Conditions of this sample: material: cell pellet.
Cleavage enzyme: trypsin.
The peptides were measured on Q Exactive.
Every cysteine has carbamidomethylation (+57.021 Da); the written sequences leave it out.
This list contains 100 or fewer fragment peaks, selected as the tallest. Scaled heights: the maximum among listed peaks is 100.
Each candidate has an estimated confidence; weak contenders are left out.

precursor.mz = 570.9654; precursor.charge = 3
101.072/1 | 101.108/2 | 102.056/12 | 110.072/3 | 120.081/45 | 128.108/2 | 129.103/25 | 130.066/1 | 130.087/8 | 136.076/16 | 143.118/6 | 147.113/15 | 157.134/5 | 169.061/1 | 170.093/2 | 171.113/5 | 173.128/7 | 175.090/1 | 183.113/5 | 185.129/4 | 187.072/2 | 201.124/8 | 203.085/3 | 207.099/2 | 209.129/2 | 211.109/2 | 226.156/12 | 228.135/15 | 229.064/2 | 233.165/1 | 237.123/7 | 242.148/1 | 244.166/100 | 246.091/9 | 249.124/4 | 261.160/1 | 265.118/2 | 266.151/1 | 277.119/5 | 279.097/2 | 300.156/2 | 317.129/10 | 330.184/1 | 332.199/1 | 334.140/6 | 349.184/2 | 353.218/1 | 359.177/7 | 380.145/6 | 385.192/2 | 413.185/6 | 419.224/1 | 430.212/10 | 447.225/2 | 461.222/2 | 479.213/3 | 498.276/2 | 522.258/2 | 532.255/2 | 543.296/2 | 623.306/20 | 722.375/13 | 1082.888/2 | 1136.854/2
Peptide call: INMALFEGLVTYDPK [99%]
Chemical formula: C79H123N17O23S
Monoisotopic mass: 1709.8698 Da
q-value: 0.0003
Neutral mass: 1709.874 Da
Stretches of unproven order: I1-N2, F6-L9, Y12-D13
Explained peaks: 101.108 [imm(K)], 102.056 [imm(E)], 120.081 [imm(F)], 129.103 [y1-H2O], 130.087 [y1-NH3], 136.076 [imm(Y)], 143.118 [int. GL-CO], 147.113 [y1], 157.134 [int. AL-CO], 169.061 [int. EG-H2O], 171.113 [int. GL], 173.128 [int. VT-CO], 175.090 [int. MA-CO], 183.113 [int. VT-H2O], 185.129 [int. AL], 187.072 [int. EG], 201.124 [int. VT], 203.085 [int. MA], 211.109 [b2-NH3], 226.156 [y2-H2O], 228.135 [b2], 233.165 [int. LF-CO], 237.123 [int. TY-CO], 244.166 [y2], 246.091 [int. NM], 249.124 [int. FE-CO], 261.160 [int. LF], 265.118 [int. TY], 277.119 [int. FE], 279.097 [int. YD], 300.156 [int. EGL], 317.129 [int. NMA], 332.199 [int. ALF], 334.140 [int. FEG], 359.177 [b3], 380.145 [int. TYD], 413.185 [b4-NH3], 430.212 [b4], 447.225 [int. LFEG], 479.213 [int. VTYD], 522.258 [y4], 543.296 [b5], 623.306 [y5], 722.375 [y6]